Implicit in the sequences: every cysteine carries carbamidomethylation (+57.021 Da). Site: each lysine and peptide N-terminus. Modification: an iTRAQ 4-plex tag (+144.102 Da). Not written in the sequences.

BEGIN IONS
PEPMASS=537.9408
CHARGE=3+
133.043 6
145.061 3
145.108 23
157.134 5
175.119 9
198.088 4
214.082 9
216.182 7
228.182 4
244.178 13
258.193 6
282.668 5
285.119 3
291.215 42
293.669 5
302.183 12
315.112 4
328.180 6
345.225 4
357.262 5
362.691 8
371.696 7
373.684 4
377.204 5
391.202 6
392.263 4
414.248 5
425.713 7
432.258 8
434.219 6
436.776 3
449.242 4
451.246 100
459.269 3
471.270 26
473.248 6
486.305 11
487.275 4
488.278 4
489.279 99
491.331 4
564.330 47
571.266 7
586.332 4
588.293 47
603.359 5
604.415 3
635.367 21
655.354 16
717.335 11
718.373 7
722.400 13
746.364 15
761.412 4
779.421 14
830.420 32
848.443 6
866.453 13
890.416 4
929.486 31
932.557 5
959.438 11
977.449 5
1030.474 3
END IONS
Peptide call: ISSGPCSGSALCK (99%)
Elemental formula: C60[13C]6H114N18[15N]2O22S2
Calculated monoisotopic mass: 1610.8000 Da
Precursor mass error: +0.4 ppm
Bonds covered: 12 of 12
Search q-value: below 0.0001
Protein's organism: Mus musculus
Neutral mass: 1610.801 Da
Fragment assignments: 451.246: y2 | 489.279: b4 | 564.330: y3 | 291.215: y1 | 471.270: b4-H2O | 145.108: tag ion | 635.367: y4 | 746.364: b6 | 779.421: y6 | 866.453: y7 | 722.400: y5 | 959.438: b9-H2O | 432.258: b3 | 718.373: a6 | 848.443: y7-H2O | 258.193: b1 | 133.043: Imm-C(cam) | 434.219: y2-NH3 | 282.668: y3++ | 414.248: b3-H2O | 977.449: b9 | 345.225: b2 | 315.112: internal GPC | 761.412: y6-H2O | 586.332: b5 | 890.416: b8 | 145.061: internal SG | 1030.474: b10-H2O

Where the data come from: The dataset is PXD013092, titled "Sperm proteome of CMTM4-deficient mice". The sample analysed here came from Mus musculus. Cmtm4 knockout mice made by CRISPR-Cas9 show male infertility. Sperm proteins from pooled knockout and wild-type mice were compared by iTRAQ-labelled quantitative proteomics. Conditions of this sample: material: sperm; itraq mix: Cmtm4 knockout and wild type. Digestion protease: trypsin. The spectra were recorded on Q Exactive.